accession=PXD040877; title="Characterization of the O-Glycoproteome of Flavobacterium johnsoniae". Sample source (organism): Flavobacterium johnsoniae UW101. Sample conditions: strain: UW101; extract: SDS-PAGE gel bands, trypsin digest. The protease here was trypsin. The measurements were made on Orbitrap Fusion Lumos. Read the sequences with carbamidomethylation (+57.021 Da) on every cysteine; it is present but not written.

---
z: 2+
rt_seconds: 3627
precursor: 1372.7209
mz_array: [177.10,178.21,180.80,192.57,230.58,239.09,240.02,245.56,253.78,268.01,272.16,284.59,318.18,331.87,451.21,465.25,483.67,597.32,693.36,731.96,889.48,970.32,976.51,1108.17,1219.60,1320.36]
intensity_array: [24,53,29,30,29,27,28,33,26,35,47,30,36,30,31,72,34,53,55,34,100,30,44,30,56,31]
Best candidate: LSALETIENLTNLLNESPVDIFNGK (90%)
Modifications: none; Formula: C121H198N30O42; Calculated monoisotopic mass: 2743.4280 Da; Error: -0.3 ppm; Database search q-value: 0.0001; Organism: Flavobacterium johnsoniae; Order not fixed by the main ion series: L1-A3, L4-L14, N15-E16, P18-V19, D20-I21, N23-K25
Fragment matches: 272.16 (b3), 318.18 (y3), 465.25 (y4), 597.32 (b6-H2O), 693.36 (y6), 889.48 (y8), 976.51 (y9), 1219.60 (y11)